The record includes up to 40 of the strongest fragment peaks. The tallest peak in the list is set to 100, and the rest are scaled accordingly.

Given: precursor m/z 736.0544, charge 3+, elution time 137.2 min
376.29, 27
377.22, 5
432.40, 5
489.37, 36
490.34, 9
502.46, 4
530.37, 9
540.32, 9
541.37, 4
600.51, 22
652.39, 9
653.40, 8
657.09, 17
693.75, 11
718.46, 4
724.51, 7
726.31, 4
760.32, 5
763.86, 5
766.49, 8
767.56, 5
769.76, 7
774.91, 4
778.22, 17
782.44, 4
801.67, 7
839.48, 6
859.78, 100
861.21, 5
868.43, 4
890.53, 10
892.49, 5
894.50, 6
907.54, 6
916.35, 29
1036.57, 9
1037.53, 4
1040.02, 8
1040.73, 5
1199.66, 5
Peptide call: [TMT6plex]-DNTEAFEYLQNYIK[TMT6plex]
Confidence in the match: near certain, 99%
Runners-up: none
Theoretical neutral mass: 2205.1359 Da; Backbone bonds with an ion: 9 of 13; Protein: 40S ribosomal protein S12 (PAPYR_5805, A0ABQ8UL29); Taxon: Paratrimastix pyriformis; Specificity: one end was not made by the enzyme; Order not shown by the fragments: D1-A5
Interpreted peaks: [(376.29, "y1"), (377.22, "y1 13C"), (489.37, "y2"), (490.34, "y2 13C"), (600.51, "b8 2+"), (652.39, "y3"), (657.09, "b9 2+"), (760.32, "b5"), (766.49, "y4"), (778.22, "b11 2+"), (859.78, "b12 2+"), (894.50, "y5"), (907.54, "b6"), (916.35, "b13 2+"), (1036.57, "b7"), (1037.53, "b7 13C"), (1199.66, "b8")]

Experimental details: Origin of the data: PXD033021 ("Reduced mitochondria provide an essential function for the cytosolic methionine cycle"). The sample comes from Paratrimastix pyriformis. Sample conditions: material: cells; tmt channels: differential centrifugation subcellular fractions (LOPIT). Proteins were digested with trypsin. The spectra come from Orbitrap Fusion, and fragmentation was by CID. MS2 resolution: low (0.5 m/z tolerance).